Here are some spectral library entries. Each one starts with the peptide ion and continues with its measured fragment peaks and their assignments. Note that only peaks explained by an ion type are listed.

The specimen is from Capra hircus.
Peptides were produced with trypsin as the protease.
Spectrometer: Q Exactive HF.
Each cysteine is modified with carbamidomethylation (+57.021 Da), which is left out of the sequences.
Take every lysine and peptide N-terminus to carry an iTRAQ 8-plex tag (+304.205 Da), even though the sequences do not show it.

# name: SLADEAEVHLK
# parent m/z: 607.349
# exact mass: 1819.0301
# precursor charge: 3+
m/z	height [%]	Annotation
102.055	21.3	imm(E)
110.071	100.0	imm(H)
201.088	4.9	int(EA)
223.156	10.8	int(HL-CO)
237.136	6.6	int(VH)
245.078	6.5	int(DE)
251.151	8.6	int(HL)
305.210	7.9	intact tag
351.233	16.5	y3++
392.242	14.8	b1
451.315	39.7	y1
487.314	4.8	b2-H2O
505.327	11.8	b2
564.400	31.6	y2
576.362	15.2	b3
691.390	35.5	b4
701.458	13.4	y3
792.442	5.0	a5
820.432	29.8	b5
891.468	18.9	b6
992.522	6.1	a7
1020.512	30.9	b7
1119.583	8.8	b8
$$$$
Certainty: firm